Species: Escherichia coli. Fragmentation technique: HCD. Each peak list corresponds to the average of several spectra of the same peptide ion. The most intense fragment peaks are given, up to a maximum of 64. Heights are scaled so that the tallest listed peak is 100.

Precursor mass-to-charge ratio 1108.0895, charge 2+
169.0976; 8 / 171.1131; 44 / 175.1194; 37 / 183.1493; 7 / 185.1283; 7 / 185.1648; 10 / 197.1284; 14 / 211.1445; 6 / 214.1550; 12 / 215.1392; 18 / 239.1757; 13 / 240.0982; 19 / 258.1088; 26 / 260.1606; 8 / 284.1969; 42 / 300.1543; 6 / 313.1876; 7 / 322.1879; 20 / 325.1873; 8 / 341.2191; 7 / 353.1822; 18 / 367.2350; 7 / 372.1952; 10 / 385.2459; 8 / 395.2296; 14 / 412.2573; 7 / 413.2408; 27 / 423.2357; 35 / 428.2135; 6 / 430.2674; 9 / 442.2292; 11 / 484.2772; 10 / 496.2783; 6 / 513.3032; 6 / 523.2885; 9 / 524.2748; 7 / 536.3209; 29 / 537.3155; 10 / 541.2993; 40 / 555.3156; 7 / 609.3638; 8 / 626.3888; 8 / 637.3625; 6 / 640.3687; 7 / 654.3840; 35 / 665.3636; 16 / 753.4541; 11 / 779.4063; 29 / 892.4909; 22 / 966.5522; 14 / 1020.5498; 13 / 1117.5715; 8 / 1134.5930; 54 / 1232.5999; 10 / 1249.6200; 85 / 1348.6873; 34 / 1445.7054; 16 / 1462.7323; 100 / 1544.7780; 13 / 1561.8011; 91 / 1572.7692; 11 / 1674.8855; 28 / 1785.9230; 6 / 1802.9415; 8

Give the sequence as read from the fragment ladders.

Neutral precursor mass: 2214.164 Da, from m/z 1108.0895 at charge 2+.

y ladder from the C-terminus, baseline water + proton = 19.018:
y1 175.1194: +156.1016 = R
y2 322.1879: +147.0685 = F
y3 423.2357: +101.0478 = T
y4 536.3209: +113.0852 = L/I
y5 665.3636: +129.0427 = E
y6 779.4063: +114.0427 = N
y7 892.4909: +113.0846 = L/I
y8 1020.5498: +128.0589 = Q
y9 1134.5930: +114.0432 = N
y10 1249.6200: +115.0270 = D
y11 1348.6873: +99.0673 = V
y12 1462.7323: +114.0450 = N
y13 1561.8011: +99.0688 = V
y14 1674.8855: +113.0844 = L/I
y15 1802.9415: +128.0560 = Q
What is left from the last y ion to MH+: 412.23 = an unassigned stretch

b series, read from the N-terminus, starting from a proton (1.007):
b2 171.1131: +170.1058 = tentatively A + V, or G + L/I, order unknown
b3 284.1969: +113.0838 = L/I
b4 413.2408: +129.0439 = E
b5 541.2993: +128.0585 = Q
b6 654.3840: +113.0847 = L/I
b7 753.4541: +99.0701 = V

Result: {170.1058}LEQLVNVDNQLNELTFR, incomplete where a mass is shown. L is written for L/I.

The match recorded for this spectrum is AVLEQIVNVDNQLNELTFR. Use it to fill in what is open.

The gap of 170.1058 is AV, calculated 170.106.
Total: 2214.164 Da calculated, 2214.164 Da from the precursor.

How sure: 99%
Fragment ions: 1462.7323 [y12]; 1561.8011 [y13]; 1249.6200 [y10]; 1134.5930 [y9]; 171.1131 [b2]; 284.1969 [b3]; 541.2993 [b5]; 175.1194 [y1]; 423.2357 [y3]; 654.3840 [b6]; 1348.6873 [y11]; 536.3209 [y4]; 779.4063 [y6]; 1674.8855 [y14]; 413.2408 [b4]; 258.1088 [internal EQ]; 892.4909 [y7]; 322.1879 [y2]; 240.0982 [internal EQ-H2O]; 215.1392 [internal LT]; 1445.7054 [y12-NH3]; 665.3636 [y5]; 395.2296 [b4-H2O]; 197.1284 [internal LT-H2O]; 1544.7780 [y13-NH3]; 1020.5498 [y8]; 753.4541 [b7]; 484.2772 [internal LEQI]; 537.3155 [y4 M+1]; 1232.5999 [y10-NH3]; 523.2885 [b5-H2O]; 385.2459 [a4]; 1802.9415 [y15]; 626.3888 [a6]; 1117.5715 [y9-NH3]; 313.1876 [internal VNV]; 524.2748 [b5-NH3]; 341.2191 [internal QIV]; 513.3032 [a5]; 637.3625 [b6-NH3]; 428.2135 [internal VNVD]; 1785.9230 [y15-NH3]